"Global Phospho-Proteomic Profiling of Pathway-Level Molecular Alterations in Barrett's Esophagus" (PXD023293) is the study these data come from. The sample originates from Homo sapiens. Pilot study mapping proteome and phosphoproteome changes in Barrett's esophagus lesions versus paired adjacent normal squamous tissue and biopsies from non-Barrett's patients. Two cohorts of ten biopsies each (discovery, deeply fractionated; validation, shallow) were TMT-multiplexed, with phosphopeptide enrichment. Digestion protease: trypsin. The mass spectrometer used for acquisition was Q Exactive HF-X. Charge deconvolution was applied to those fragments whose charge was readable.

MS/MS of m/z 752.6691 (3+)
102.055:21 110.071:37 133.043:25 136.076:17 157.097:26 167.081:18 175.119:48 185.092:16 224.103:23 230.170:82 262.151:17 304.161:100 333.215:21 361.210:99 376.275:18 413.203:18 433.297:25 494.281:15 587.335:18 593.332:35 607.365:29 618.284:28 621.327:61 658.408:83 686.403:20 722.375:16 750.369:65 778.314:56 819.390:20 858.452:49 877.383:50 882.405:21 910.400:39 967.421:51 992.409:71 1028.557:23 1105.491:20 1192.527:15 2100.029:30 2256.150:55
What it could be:
* (+229.16)-MPYEC(+57.02)GPSLDVC(+57.02)AQDER | high
Mods: a TMT 6/10/11-plex tag on the N-terminus, carbamidomethylation on C5 and carbamidomethylation on C12
Formula: C90[13C]4H147N24[15N]O33S3
Bond coverage: 13 of 16
Source protein: Complement component C7 (C7, P10643)
Position in protein: 717-733
Residues whose order the peaks leave open: P2-Y3, A13-D15
Peak annotations: 175.119 -> y1, 304.161 -> y2, 618.284 -> y5, 778.314 -> y6, 877.383 -> y7, 992.409 -> y8, 1105.491 -> y9, 1192.527 -> y10, 361.210 -> b1, 621.327 -> b3, 750.369 -> b4, 910.400 -> b5, 967.421 -> b6, 333.215 -> a1, 593.332 -> a3, 722.375 -> a4, 882.405 -> a5, 157.097 -> internal PS-CO, 167.081 -> internal PS-H2O, 185.092 -> internal PS, 413.203 -> internal PSLD, 102.055 -> immonium E, 133.043 -> immonium C(cam), 136.076 -> immonium Y, 230.170 -> intact tag